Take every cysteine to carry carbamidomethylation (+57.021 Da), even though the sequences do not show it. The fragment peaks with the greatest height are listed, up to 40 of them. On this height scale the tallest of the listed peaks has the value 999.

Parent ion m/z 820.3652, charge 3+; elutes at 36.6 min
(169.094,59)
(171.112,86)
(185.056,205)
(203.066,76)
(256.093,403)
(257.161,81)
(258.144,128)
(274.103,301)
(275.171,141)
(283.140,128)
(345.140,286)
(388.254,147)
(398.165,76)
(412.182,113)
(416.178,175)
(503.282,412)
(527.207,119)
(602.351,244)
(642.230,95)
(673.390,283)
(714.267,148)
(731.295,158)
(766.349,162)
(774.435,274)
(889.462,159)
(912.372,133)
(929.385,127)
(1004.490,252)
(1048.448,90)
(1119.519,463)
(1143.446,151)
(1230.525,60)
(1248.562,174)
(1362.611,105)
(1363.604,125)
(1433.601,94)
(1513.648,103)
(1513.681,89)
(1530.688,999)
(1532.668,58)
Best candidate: DSAAASNNPTPANEDDDTAVDIQK
Match probability: 99%
Share of listed intensity explained: 87%; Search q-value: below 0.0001; Source protein: RRM domain-containing protein (SMACR_08745, A0A8S8ZYJ5); Precursor neutral mass: 2458.074 Da; Order not shown by the fragments: D1-S2, S6-N8, P9-T10, P11-A12, Q23-K24
Peaks accounted for:
mz,ion
1530.688,y14
1119.519,y10
503.282,y4
256.093,b3-H2O
274.103,b3
345.140,b4
673.390,y6
774.435,y7
1004.490,y9
602.351,y5
185.056,b2-H2O
416.178,b5
1248.562,y11
889.462,y8
731.295,b8
714.267,b8-NH3
388.254,y3
275.171,y2
912.372,b10-NH3
258.144,y2-NH3
283.140,internal-PAN
929.385,b10
1363.604,y12 13C
527.207,internal-PANED
412.182,internal-PANE
1362.611,y12
171.112,internal-AV
257.161,y2-H2O
203.066,b2
398.165,b5-H2O

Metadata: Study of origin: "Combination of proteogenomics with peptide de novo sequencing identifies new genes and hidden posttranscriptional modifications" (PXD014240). Sample: Sordaria macrospora. Sample details: strain: R19027 (wild type); genotype: wild type; genome: PRJNA391581; material: mycelium; time: 7 days; medium: BMM liquid medium; method: trypsin digestion, pH 8. Digestion enzyme: trypsin.